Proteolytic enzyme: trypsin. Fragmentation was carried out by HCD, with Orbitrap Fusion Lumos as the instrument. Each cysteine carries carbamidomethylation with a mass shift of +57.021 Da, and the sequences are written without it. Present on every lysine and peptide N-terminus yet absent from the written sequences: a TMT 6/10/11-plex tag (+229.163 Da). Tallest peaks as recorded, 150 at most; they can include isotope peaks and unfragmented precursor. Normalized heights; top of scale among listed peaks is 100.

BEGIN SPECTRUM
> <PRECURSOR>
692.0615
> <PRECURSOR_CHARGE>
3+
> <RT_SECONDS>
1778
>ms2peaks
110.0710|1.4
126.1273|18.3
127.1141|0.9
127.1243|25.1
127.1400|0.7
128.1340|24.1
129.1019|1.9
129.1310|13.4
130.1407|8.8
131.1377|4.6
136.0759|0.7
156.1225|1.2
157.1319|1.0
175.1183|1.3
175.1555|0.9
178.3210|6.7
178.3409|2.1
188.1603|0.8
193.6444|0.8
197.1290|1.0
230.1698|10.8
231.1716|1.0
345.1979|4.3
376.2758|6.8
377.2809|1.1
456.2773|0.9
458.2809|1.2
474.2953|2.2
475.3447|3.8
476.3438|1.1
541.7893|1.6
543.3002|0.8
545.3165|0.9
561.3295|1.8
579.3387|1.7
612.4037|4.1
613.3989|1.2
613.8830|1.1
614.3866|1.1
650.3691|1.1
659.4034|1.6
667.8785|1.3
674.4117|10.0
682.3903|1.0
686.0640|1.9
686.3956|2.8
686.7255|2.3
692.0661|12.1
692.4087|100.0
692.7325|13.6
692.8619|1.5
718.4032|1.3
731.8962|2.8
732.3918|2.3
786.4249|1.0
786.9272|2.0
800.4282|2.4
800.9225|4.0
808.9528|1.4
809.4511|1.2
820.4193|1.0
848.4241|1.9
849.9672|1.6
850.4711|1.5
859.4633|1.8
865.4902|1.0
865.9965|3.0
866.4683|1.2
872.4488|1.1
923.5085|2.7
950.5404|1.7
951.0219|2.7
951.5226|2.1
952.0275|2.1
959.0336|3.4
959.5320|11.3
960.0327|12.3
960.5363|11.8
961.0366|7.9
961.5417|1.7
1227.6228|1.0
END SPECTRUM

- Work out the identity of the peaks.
  376.2758 = y1+ +K; 475.3447 = y2+ +V; 612.4037 = y3+ +H; 613.8830 = y6++ +KQE; 808.9528 = y10++; 865.4902 = y11++ +L; 345.1979 = b1+ +D; 458.2809 = b2+ +L; 545.3165 = b3+ +S; 848.4241 = b6+ +SSE; 731.8962 = b9++ +KQE; 800.4282 = b10++ +H; 849.9672 = b11++ +V; 686.0640 = p-H2O+++; 686.3956 = p-NH3+++; 692.0661 = p+++; 110.0710 = imm. H; 230.1698 = whole tag; 126.1273 = reporter; 127.1243 = reporter; 127.1400 = reporter; 128.1340 = reporter; 129.1310 = reporter; 130.1407 = reporter; 131.1377 = reporter; 231.1716 = whole tag isotope; 377.2809 = y1+ isotope; 476.3438 = y2+ isotope; 614.3866 = y6++ isotope; 686.7255 = p-NH3+++ isotope; 732.3918 = b9++ isotope; 800.9225 = b10++ isotope; 809.4511 = y10++ isotope; 850.4711 = b11++ isotope

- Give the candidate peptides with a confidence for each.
  DLSSSEKQEHVK
ID confidence: 0.99
Other possibilities: none close

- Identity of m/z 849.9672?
  m/z 849.9672 is assigned as b11++, that is, the first 11 residues (DLSSSEKQEHV), charge 2+.